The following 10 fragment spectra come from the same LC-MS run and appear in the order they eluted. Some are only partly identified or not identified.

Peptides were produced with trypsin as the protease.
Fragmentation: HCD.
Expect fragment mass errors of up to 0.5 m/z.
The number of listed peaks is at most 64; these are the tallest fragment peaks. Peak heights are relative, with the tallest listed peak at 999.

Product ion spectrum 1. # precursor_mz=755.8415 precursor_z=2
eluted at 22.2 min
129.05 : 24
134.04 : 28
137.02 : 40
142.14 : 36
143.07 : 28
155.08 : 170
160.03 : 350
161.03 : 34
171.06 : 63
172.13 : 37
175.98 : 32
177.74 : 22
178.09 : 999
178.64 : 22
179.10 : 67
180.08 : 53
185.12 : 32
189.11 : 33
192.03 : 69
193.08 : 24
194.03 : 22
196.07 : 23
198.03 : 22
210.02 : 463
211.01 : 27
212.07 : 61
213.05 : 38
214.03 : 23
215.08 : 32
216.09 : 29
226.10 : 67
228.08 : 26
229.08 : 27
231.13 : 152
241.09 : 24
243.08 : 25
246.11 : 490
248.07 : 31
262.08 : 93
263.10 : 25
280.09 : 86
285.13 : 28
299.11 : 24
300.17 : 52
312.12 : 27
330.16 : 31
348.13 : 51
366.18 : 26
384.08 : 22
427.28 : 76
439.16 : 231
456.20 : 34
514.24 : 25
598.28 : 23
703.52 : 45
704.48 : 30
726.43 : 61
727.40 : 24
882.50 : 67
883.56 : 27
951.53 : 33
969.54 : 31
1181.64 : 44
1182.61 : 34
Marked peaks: 134.04 y1 +D, 231.13 y2 +P, 456.20 y4 +PQ, 882.50 y8, 969.54 y9 +S, 1181.64 y11 +PD, 172.13 b3 +GGG, 243.08 b4 +A, 330.16 b5 +S, 427.28 b6 +P, 726.43 b9 +DSP, 439.16 y4-17, 951.53 y9-18, 155.08 b3-17, 312.12 b5-18, 215.08 a4, 514.24 a7, 883.56 y8 M+1, 1182.61 y11 M+1
Proposed peptide: GGGASPDSPNSKPQPD (prob. 90%)
Calculated monoisotopic mass: 1509.6696 Da
Share of listed intensity explained: 23%
Cleavages seen: 10 of 15
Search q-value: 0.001

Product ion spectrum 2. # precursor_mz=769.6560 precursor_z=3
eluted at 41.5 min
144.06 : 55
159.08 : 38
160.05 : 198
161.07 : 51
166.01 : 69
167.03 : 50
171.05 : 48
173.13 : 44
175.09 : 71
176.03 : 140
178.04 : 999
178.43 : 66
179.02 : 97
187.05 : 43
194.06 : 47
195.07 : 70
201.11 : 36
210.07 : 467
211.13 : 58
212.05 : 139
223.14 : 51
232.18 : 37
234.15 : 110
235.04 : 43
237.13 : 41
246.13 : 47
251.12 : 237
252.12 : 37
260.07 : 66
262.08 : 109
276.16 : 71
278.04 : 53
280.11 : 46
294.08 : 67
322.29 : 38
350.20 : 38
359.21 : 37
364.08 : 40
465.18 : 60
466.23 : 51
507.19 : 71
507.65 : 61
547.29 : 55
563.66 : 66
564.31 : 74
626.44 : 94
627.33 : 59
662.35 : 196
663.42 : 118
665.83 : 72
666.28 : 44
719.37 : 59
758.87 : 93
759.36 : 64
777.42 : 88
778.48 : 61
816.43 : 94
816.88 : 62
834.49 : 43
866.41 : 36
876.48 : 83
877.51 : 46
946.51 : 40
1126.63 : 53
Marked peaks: 175.09 y1 +R, 276.16 y2 +T, 662.35 y5 +AEW, 719.37 y6 +G, 665.83 y12^2, 758.87 y14^2 +AD, 201.11 b2 +LS, 173.13 a2, 816.43 y15^2 or y7-18, 159.08 immonium W
Proposed peptide: LSTDC(+57.02)VDADGSSH(+57.02)ADGAEWTR (prob. 35%)

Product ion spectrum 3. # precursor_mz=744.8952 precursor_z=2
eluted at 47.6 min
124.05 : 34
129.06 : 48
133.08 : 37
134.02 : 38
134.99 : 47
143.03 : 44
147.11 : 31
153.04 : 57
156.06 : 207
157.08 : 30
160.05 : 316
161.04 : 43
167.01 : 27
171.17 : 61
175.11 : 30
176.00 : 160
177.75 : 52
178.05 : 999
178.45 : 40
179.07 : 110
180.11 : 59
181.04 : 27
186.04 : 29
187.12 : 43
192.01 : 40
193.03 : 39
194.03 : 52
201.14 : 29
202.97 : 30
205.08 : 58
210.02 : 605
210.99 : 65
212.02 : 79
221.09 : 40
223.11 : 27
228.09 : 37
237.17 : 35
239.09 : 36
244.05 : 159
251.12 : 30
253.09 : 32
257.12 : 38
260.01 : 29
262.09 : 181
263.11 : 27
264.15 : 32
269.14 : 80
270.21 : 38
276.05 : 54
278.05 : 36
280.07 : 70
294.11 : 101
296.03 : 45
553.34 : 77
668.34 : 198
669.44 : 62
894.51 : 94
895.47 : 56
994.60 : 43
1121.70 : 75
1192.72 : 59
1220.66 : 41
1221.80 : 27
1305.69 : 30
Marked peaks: 156.06 y1 +H, 269.14 y2 +L, 270.21 b2 +RL, 553.34 b5 +PAD, 668.34 b6 +D, 894.51 b8 +PE, 1121.70 b10 +VQ, 1220.66 b11 +V, 251.12 y2-18, 253.09 b2-17, 129.06 a1, 1305.69 a12, 669.44 b6 M+1, 895.47 b8 M+1, 1221.80 b11 M+1
Proposed peptide: RLPADDPEVQVLH (prob. 80%)

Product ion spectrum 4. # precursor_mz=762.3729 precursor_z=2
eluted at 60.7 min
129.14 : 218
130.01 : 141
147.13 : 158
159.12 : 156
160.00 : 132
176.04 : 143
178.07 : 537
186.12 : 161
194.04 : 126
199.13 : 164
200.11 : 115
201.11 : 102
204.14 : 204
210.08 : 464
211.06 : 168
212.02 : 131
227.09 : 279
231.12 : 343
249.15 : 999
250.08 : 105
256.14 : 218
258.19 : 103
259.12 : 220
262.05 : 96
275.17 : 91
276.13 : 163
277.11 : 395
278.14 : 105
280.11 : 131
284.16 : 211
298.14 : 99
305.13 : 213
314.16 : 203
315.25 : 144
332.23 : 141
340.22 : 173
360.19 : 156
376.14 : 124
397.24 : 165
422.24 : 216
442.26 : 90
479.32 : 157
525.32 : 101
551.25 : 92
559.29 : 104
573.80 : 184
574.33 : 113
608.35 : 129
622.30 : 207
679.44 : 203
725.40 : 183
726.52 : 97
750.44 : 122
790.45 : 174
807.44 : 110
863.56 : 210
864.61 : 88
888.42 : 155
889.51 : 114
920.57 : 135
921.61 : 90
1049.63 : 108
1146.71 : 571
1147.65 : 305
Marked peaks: 147.13 y1 +K, 275.17 y2 +Q, 422.24 y3 +F, 608.35 y4 +E(+57.02), 679.44 y5 +A, 807.44 y6 +Q, 920.57 y7 +L, 1049.63 y8 +E, 525.32 y8^2, 1146.71 y9 +P, 573.80 y9^2, 277.11 b2 +EF, 129.14 y1-18, 258.19 y2-17, 790.45 y6-17, 259.12 b2-18, 360.19 b3-18, 249.15 a2, 921.61 y7 M+1, 1147.65 y9 M+1
Proposed peptide: EFTPELQAE(+57.02)FQK (prob. 45%); EFTPE(+57.02)LQAEFQK (prob. 15%); EFTPELQAEFQK(+57.02) (prob. 5%)

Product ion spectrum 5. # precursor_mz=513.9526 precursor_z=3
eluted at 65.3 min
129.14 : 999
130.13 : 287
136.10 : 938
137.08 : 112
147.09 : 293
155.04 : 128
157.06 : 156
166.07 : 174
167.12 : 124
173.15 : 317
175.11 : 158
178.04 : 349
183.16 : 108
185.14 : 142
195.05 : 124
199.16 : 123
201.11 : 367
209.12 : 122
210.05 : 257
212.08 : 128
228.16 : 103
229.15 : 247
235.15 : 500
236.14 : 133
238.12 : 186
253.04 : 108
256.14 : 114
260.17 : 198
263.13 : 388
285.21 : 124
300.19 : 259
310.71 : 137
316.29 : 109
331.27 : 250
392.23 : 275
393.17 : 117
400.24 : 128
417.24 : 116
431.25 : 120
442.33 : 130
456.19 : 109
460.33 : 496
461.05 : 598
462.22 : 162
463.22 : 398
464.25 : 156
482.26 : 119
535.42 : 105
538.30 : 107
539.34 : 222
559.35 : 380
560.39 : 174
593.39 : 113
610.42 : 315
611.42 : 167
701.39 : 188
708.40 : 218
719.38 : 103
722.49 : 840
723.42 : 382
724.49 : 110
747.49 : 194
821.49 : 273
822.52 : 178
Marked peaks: 147.09 y1 +K, 260.17 y2 +I, 331.27 y3 +A, 460.33 y4 +E, 559.35 y5 +V, 722.49 y6 +Y, 821.49 y7 +V, 157.06 b1 +(+57.02)-V, 285.21 b2 +K, 400.24 b3 +D, 201.11 b3^2, 719.38 b6 +FAT, 701.39 b6-18, 129.14 a1 or y1-18, 136.10 immonium Y, 560.39 y5 M+1, 723.42 y6 M+1, 822.52 y7 M+1
Proposed peptide: (+57.02)-VKDFATVYVEAIK (prob. 60%); VKD(+57.02)FATVYVEAIK (prob. 5%)

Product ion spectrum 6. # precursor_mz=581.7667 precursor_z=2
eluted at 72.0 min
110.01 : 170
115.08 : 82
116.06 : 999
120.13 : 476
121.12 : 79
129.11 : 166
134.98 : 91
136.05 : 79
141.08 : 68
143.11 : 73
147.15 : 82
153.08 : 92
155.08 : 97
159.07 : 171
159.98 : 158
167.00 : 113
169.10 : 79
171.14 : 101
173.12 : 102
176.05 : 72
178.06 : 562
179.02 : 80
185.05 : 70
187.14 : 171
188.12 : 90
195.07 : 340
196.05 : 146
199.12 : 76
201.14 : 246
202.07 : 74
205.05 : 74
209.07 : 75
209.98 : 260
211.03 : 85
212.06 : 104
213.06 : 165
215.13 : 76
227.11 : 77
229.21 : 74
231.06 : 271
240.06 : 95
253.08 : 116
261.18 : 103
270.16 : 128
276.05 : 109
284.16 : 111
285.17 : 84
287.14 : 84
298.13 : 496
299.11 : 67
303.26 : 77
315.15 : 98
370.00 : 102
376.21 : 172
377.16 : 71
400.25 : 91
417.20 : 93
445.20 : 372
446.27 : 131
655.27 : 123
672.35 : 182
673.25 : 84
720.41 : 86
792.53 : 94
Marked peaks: -
Proposed peptide: unidentified

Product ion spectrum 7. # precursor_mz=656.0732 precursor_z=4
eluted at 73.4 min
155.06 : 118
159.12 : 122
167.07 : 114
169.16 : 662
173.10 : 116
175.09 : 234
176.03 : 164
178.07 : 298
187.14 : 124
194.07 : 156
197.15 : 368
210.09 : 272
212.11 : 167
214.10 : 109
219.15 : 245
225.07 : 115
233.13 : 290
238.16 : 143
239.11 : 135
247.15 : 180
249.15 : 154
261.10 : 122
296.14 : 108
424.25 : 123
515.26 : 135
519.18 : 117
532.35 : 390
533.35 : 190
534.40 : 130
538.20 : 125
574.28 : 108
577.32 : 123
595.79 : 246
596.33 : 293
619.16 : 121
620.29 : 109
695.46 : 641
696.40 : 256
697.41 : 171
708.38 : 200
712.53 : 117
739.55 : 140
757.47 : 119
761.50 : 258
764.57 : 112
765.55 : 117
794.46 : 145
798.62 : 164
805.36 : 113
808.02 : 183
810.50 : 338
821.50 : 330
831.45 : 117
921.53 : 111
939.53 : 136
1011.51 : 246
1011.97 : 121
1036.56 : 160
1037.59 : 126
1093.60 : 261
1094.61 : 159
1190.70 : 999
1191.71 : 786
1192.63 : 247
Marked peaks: -
Proposed peptide: no peptide assigned

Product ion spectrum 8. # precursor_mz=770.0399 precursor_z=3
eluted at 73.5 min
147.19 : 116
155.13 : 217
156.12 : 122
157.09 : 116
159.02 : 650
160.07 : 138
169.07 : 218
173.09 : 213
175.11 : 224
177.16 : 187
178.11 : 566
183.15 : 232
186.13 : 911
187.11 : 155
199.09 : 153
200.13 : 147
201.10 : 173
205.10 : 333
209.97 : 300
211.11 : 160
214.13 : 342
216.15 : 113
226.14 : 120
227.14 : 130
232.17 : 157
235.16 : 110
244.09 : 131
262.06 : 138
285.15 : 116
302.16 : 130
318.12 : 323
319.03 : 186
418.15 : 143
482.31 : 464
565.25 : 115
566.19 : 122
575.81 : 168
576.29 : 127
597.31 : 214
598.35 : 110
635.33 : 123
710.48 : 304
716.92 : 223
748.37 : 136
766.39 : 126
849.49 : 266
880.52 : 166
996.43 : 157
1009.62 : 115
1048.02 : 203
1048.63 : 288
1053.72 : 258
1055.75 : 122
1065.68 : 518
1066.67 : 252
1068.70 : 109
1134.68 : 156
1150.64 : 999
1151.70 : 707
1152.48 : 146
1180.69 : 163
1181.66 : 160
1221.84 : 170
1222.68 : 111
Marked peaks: 175.11 y1 +R, 482.31 y4 +GIH, 597.31 y5 +D, 710.48 y6 +I, 880.52 y8 +GL, 1065.68 y10 +GQ, 1180.69 y11 +N(+0.98), 766.39 y14^2 +VHN, 1048.02 y18^2, 214.13 b2 +NV, 285.15 b3 +A, 996.43 b8-18, 186.13 a2, 159.02 immonium W, 598.35 y5 M+1, 1066.67 y10 M+1
Proposed peptide: NVAC(+57.02)WFVHNN(+0.98)GQGLIDGIHR (prob. 75%); NVAC(+57.02)WFVHNNGQ(+0.98)GLIDGIHR (prob. 20%)

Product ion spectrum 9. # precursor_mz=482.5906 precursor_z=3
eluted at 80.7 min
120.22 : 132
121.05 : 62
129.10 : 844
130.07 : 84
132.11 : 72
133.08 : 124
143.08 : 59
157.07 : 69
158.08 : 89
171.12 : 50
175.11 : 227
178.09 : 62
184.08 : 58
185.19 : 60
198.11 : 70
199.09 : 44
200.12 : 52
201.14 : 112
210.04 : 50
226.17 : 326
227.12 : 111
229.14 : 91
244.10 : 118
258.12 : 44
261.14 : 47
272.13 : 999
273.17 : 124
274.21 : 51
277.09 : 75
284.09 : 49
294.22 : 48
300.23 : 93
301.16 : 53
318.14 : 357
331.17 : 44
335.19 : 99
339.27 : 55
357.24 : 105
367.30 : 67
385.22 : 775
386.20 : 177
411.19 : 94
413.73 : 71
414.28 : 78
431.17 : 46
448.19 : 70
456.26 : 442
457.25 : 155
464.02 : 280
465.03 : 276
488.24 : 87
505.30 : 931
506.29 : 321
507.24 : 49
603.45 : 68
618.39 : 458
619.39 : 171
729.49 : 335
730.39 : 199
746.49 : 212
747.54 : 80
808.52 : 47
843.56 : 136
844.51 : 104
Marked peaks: 175.11 y1 +R, 335.19 y2 +C(+57.02), 448.19 y3 +L, 505.30 y4 +G, 618.39 y5 +L, 746.49 y6 +Q, 843.56 y7 +P, 272.13 b2 +(+57.02)-VD, 385.22 b3 +I, 456.26 b4 +A, 603.45 b5 +F, 158.08 y1-17, 318.14 y2-17, 488.24 y4-17, 367.30 b3-18, 129.10 a1, 244.10 a2, 357.24 a3, 120.22 immonium F, 386.20 b3 M+1, 457.25 b4 M+1, 506.29 y4 M+1, 619.39 y5 M+1, 747.54 y6 M+1
Proposed peptide: (+57.02)-VDIAFPQLGLC(+57.02)R (prob. 90%)
Calculated monoisotopic mass: 1444.7497 Da
Share of listed intensity explained: 65%
Cleavages seen: 10 of 11
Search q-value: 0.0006

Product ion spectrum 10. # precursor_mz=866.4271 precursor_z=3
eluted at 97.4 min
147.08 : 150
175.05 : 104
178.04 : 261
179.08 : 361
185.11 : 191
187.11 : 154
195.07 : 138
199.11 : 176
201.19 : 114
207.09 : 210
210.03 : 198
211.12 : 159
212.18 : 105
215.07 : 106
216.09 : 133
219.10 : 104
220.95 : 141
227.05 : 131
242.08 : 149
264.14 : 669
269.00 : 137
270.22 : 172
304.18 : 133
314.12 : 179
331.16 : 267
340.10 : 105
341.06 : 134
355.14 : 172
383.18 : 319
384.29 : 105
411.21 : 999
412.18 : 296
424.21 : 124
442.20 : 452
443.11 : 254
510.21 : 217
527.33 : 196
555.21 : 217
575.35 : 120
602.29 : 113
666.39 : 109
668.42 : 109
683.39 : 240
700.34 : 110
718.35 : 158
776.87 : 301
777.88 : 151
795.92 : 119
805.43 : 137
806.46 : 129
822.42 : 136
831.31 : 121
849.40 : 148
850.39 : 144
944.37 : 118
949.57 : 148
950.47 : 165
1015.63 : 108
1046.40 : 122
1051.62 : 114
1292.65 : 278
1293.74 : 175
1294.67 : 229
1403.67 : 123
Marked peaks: 147.08 y1 +K, 331.16 y3 +AI, 575.35 y5 +ML, 805.43 y7 +ET, 1292.65 y11, 207.09 b1 +(+43.01)-Y, 264.14 b2 +G, 411.21 b3 +F, 510.21 b4 +V, 849.40 b7 +LPE, 1403.67 y12-17, 179.08 a1, 383.18 a3, 831.31 y14^2 or b7-18, 412.18 b3 M+1, 1293.74 y11 M+1
Proposed peptide: (+43.01)-YGFVLPESQIQPTC(+57.02)EETMLAIK (prob. 90%)
Calculated monoisotopic mass: 2596.2553 Da
Share of listed intensity explained: 38%
Cleavages seen: 10 of 21
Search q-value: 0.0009